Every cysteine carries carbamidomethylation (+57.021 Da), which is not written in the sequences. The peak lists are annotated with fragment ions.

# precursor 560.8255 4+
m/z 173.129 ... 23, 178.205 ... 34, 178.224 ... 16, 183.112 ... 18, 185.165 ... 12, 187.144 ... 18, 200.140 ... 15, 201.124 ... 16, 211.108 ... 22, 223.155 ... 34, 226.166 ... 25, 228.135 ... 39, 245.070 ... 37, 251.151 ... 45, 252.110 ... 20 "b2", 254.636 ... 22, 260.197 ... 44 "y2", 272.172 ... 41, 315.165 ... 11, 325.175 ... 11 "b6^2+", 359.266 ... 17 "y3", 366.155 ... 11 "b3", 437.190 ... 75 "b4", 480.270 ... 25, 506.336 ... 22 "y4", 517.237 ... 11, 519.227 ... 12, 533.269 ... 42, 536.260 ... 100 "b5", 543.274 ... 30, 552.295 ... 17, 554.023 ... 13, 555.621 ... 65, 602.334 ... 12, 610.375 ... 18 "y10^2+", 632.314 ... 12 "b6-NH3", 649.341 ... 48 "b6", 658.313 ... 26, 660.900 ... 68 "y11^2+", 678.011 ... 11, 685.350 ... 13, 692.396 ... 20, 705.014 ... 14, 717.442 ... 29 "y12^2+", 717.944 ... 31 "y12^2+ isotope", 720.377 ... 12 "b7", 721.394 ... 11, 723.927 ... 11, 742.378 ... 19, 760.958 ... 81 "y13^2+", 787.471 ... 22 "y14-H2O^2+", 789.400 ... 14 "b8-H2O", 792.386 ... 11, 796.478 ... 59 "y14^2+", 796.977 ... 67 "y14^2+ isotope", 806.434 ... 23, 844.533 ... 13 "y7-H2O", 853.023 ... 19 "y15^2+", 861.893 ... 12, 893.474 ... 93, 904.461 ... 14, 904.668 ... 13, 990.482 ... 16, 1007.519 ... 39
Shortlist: {"NHNAVLASLTTQKKVEFVLK": 0.99}
Modifications: none
Theoretical neutral mass: 2239.2689 Da
Share of listed intensity explained: 44%
Neutral mass: 2239.273 Da
Residues the ladder does not order: N1-H2, T11-E16, L19-K20

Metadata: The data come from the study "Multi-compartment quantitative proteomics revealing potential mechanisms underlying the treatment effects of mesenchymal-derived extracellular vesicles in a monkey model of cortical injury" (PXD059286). Derived from Macaca mulatta. Sample conditions: material: depleted plasma; health: cortical injury of primary motor cortex; time: 14 days after injury (before second infusion). Enzyme: trypsin. MS/MS on Orbitrap Fusion Lumos, fragmentation by HCD.